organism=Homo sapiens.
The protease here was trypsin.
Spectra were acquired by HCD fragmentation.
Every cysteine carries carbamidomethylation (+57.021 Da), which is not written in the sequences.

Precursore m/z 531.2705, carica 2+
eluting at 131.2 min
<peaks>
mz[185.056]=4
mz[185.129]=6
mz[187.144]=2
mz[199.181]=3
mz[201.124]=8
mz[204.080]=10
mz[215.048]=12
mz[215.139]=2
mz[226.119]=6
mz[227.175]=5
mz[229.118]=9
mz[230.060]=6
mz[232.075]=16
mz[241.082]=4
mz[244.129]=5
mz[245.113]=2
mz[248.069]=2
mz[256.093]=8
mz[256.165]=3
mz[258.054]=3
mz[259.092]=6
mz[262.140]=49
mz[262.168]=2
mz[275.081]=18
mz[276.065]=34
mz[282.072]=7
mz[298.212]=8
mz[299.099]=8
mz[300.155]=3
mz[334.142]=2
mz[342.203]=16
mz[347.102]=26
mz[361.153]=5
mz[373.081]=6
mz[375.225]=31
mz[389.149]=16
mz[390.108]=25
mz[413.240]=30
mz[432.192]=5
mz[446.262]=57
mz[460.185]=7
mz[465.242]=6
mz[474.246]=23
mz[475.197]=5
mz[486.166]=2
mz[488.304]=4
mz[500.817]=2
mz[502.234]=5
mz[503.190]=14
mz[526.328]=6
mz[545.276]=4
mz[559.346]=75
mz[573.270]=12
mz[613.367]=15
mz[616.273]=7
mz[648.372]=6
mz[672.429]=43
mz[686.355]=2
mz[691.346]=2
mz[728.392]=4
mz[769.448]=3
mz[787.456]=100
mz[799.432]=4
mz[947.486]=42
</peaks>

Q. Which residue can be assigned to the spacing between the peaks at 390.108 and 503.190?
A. Spacing 113.082 -> leucine or isoleucine (L/I), residue mass 113.084.

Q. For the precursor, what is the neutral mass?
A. 1060.526 Da, obtained as 2 × (m/z − 1.00728).

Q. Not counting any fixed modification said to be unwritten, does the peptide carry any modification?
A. Yes, report carbamylation on the N-terminus.

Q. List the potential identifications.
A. {"[Carbamyl]-ACDILAIDK": "high, 99%"}

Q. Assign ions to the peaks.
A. 262.140 y(2)+, 375.225 y(3)+, 446.262 y(4)+, 559.346 y(5)+, 672.429 y(6)+, 787.456 y(7)+, 947.486 y(8)+, 474.246 y(8)++, 275.081 b(2)+, 390.108 b(3)+, 503.190 b(4)+, 616.273 b(5)+, 244.129 y(2)-H2O+, 245.113 y(2)-NH3+, 769.448 y(7)-H2O+, 465.242 y(8)-H2O++, 475.197 a(4)+, 185.129 internal-LA, 199.181 internal-IL-CO, 201.124 internal-DI-CO, 227.175 internal-IL, 229.118 internal-DI, 248.069 internal-CD-CO, 276.065 internal-CD, 298.212 internal-ILA, 300.155 internal-AID, 342.203 internal-DIL, 389.149 internal-CDI, 413.240 internal-DILA, 502.234 internal-CDIL

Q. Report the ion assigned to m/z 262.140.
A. The ion y(2)+ accounts for m/z 262.140: the last 2 residues (DK), charge 1+.

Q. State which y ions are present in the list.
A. y2, y3, y4, y5, y6, y7 and y8.

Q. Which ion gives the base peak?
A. m/z 787.456 is assigned as y(7)+, that is, the last 7 residues (DILAIDK), charge 1+.

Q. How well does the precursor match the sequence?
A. +3.9 ppm, based on a calculated m/z of 531.2684.